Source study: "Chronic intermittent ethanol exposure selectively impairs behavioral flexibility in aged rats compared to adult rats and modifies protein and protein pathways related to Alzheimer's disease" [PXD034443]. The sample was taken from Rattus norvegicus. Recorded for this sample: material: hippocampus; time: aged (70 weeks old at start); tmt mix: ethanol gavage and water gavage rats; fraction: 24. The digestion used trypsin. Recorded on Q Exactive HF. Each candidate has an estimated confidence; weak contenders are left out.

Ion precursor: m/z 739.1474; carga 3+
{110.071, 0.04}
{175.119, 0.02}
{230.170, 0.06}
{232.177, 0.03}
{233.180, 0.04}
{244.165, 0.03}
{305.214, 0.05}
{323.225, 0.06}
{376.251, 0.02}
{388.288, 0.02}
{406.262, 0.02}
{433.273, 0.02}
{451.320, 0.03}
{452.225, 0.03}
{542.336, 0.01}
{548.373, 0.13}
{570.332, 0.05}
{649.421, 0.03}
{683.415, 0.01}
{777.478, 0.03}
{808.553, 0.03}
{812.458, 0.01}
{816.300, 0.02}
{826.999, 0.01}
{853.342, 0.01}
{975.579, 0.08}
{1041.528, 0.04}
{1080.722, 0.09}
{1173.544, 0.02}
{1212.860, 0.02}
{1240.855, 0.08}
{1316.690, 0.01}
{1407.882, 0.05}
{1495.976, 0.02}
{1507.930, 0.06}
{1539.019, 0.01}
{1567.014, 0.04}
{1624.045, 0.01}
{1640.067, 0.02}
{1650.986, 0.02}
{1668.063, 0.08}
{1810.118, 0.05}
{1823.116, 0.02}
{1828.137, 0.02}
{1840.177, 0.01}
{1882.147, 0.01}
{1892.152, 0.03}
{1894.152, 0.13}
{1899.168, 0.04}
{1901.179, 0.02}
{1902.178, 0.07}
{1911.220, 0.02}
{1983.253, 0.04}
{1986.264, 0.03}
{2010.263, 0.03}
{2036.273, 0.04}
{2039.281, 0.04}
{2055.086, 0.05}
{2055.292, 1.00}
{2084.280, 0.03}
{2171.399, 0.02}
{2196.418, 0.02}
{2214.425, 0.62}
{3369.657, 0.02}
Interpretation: (+304.21)-AK(+304.21)K(+304.21)PTGATPK(+304.21)
P(correct): 99%
Modifications: a TMTpro tag on the N-terminus, a TMTpro tag on K2, a TMTpro tag on K3 and a TMTpro tag on K10
Protein: Histone H1.5 (H1-5, D3ZBN0)
Measured neutral mass: 2214.420 Da
Identified fragments: y2 (548.373); b3 (1240.855); y7 (975.579); b8 (1668.063); y8 (1407.882); intact tag (305.214); b7 (1567.014); b2 (808.553); y3 (649.421); y5 (777.478); y1 (451.320); a8 (1640.067); a3 (1212.860); b1 (376.251); b6 (1495.976); y9 (1840.177); a7 (1539.019)